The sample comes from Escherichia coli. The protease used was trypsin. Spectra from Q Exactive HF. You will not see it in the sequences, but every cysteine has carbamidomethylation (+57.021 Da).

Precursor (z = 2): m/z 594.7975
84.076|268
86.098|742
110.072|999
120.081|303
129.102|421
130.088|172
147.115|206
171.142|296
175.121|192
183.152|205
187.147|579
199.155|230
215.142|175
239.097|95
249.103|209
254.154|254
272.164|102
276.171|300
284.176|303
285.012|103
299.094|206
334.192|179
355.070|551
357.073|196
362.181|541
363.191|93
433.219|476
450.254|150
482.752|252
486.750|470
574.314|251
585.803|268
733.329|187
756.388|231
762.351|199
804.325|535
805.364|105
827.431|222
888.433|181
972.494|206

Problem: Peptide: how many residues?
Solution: 10 residues long.

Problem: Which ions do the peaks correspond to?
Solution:
  147.115 y(1)
  284.176 y(2)
  756.388 y(6)
  827.431 y(7)
  482.752 y(8)^2
  362.181 b(3)
  433.219 b(4)
  733.329 b(6)
  129.102 y(1)-18
  130.088 y(1)-17
  334.192 a(3)
  585.803 parent-18^2
  86.098 L/I immonium
  110.072 H immonium

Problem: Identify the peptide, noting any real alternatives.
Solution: [Gln->pyro-Glu]-QLHAWNATHK
Posterior probability: 0.99